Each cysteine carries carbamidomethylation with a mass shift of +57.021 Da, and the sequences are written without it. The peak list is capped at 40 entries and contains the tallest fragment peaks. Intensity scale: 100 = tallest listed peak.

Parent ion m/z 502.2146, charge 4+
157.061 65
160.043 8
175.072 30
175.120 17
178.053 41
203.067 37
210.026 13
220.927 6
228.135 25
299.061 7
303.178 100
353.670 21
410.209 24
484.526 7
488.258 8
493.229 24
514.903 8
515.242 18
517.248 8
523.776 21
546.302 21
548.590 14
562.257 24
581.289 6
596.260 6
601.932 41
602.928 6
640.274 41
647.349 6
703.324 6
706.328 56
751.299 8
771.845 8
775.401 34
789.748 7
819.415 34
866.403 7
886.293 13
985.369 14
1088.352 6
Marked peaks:
- 175.072: a2
- 175.120: y1
- 203.067: b2
- 228.135: int. AGV
- 303.178: y2
- 353.670: y5++
- 410.209: y6++
- 488.258: y8++
- 514.903: y13+++
- 517.248: int. ICKD
- 523.776: y9++
- 546.302: y4
- 548.590: y14+++
- 581.289: y10++
- 601.932: y15+++
- 640.274: y16+++
- 703.324: y12++
- 706.328: y5
- 771.845: y13++
- 819.415: y6
- 1088.352: b10
Possible peptides:
1. SDCTHDEDAGVICKDQR, 0.99
Calculated mass: 2004.8266 Da
Error: +1.4 ppm
Intensity explained: 63%
Backbone bonds with an ion: 14 of 16
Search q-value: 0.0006
Organism: Homo sapiens

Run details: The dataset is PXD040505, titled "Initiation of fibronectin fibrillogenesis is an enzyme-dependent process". Origin (species): Homo sapiens. Digestion protease: trypsin. These are HCD spectra.